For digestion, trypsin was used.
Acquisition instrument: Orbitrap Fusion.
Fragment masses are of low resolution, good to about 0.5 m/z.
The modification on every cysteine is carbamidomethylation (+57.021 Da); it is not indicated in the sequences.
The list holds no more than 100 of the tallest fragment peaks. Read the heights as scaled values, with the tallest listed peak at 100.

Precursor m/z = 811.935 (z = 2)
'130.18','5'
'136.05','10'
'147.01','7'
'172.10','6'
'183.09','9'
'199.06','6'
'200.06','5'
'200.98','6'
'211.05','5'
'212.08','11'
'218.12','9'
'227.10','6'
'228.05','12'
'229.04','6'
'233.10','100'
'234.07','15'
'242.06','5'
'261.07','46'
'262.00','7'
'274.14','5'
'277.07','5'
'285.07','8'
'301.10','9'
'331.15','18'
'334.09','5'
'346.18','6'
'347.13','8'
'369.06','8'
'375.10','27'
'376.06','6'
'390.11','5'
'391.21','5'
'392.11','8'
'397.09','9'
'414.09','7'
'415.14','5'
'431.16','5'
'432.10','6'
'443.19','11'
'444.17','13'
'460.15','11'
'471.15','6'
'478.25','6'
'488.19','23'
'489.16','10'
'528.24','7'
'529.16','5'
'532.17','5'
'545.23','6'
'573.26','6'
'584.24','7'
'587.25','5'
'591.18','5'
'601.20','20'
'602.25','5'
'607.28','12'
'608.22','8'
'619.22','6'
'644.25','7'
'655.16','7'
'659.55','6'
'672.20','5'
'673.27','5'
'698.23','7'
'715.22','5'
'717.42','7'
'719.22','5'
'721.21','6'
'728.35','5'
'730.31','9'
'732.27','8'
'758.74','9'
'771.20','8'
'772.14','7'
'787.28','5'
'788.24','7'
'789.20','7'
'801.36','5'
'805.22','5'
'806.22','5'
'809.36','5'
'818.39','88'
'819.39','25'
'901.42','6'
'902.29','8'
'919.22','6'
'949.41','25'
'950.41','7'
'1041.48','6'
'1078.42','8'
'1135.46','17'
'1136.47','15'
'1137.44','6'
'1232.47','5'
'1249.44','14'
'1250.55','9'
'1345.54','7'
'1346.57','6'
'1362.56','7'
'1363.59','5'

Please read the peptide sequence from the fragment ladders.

Precursor neutral mass is 1621.855 Da (m/z 811.935, charge state 2+).

y ladder (C-terminus first), start = water + proton (19.018):
y1 147.01: +127.99 = K/Q
y2 218.12: +71.11 = A
y3 331.15: +113.03 = L/I
y4 444.17: +113.02 = L/I
y5 607.28: +163.11 = Y
y6 721.21: +113.93 = N
y7 818.39: +97.18 = P
y8 949.41: +131.02 = M
y9 1078.42: +129.01 = E
y10 1135.46: +57.04 = G
y11 1249.44: +113.98 = N
y12 1362.56: +113.12 = L/I
From the end of the y ladder to the whole peptide (MH+): 260.30 = a mass that would fit E + M, or F + L/I, or L/I + M(+15.99), or P + Y

For the b series, read from the N-terminus and start from a proton (1.007):
b2 261.07: +260.06 = a mass that would fit E + M, or F + L/I, or L/I + M(+15.99), or P + Y
b4 488.19: +227.12 = a mass that would fit A + R, or K/Q + V, or L/I + N
b5 545.23: +57.04 = G
b7 805.22: +259.99 = a mass that would fit E + M, or F + L/I, or L/I + M(+15.99), or P + Y
b8 902.29: +97.07 = P

Reading, N- to C-terminus: <gap 260.06>LNGEMPNYLLA(K/Q) (unresolved stretches are given as masses). Leu and Ile weigh the same, so both are written L.

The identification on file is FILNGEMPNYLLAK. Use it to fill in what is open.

260.06 = FI (calculated 260.152)
Its calculated mass is 1621.854 Da, and the precursor gives 1621.855.

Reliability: high
Peak labels:
136.05	imm. Y
147.01	y1
200.98	y2-NH3
218.12	y2
233.10	a2
261.07	b2
331.15	y3
346.18	a3
444.17	y4
460.15	a4
471.15	b4-NH3
488.19	b4
489.16	b4 iso1
528.24	b5-NH3
545.23	b5
607.28	y5
721.21	y6
787.28	b7-H2O
788.24	b7-NH3
801.36	y7-NH3
805.22	b7
818.39	y7
819.39	y7 iso1
902.29	b8
949.41	y8
950.41	y8 iso1
1078.42	y9
1135.46	y10
1136.47	y10 iso1
1232.47	y11-NH3
1249.44	y11
1250.55	y11 iso1
1345.54	y12-NH3
1346.57	y12-NH3 iso1
1362.56	y12
1363.59	y12 iso1